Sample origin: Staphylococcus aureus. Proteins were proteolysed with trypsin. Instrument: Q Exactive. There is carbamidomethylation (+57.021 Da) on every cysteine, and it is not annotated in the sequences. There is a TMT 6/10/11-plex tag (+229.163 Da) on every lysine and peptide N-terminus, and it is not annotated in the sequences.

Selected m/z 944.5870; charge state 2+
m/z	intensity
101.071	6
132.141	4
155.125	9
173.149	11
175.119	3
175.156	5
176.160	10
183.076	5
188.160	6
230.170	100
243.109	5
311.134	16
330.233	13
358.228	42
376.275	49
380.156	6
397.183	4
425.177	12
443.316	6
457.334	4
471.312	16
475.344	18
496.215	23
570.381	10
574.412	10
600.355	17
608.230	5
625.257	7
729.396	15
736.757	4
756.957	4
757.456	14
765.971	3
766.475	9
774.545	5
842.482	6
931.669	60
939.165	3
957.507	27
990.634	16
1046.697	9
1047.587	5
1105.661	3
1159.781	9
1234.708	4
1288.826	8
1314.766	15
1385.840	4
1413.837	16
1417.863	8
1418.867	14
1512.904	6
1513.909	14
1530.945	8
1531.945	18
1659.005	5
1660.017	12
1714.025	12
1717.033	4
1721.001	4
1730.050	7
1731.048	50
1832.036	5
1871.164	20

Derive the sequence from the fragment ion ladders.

Precursor m/z 944.5870 at 2+ works out to 1887.159 Da neutral mass.

y-ion series, C-terminus onward, starting at 19.018 (water plus a proton):
y1 376.275: +357.257 = K(+229.16)
y2 475.344: +99.069 = V
y3 574.412: +99.068 = V
y4 931.669: +357.257 = K(+229.16)
y5 1046.697: +115.028 = D
y6 1159.781: +113.084 = L/I
y7 1288.826: +129.045 = E
y8 1417.863: +129.037 = E
y9 1530.945: +113.082 = L/I
How far from the last y ion to MH+? 357.22 = Q with the terminal +229.16

b series read N-terminus first; origin at a proton (1.007):
b1 358.228: +357.221 = Q with the terminal +229.16
b2 471.312: +113.084 = L/I
b3 600.355: +129.043 = E
b4 729.396: +129.041 = E
b5 842.482: +113.086 = L/I
b6 957.507: +115.025 = D
b7 1314.766: +357.259 = K(+229.16)
b8 1413.837: +99.071 = V
b9 1512.904: +99.067 = V
Going from the last b ion to the whole peptide (MH+ minus water): 357.25 = K(+229.16)

Assigned peptide QIEELDKVVK, theoretical mass 1887.165 Da. Caveat: nothing in these steps tells L from I.

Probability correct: 0.99
Interpreted peaks: 230.170 cleaved tag, 931.669 y4, 376.275 y1, 358.228 b1, 957.507 b6, 475.344 y2, 600.355 b3, 471.312 b2, 1413.837 b8, 1314.766 b7, 729.396 b4, 1418.867 y8+i, 330.233 a1, 574.412 y3, 1159.781 y6, 1046.697 y5, 1530.945 y9, 1417.863 y8, 1288.826 y7, 101.071 Q immonium, 842.482 b5, 1512.904 b9, 443.316 a2, 756.957 b9²⁺, 1385.840 a8, 457.334 y2-H2O, 765.971 y9²⁺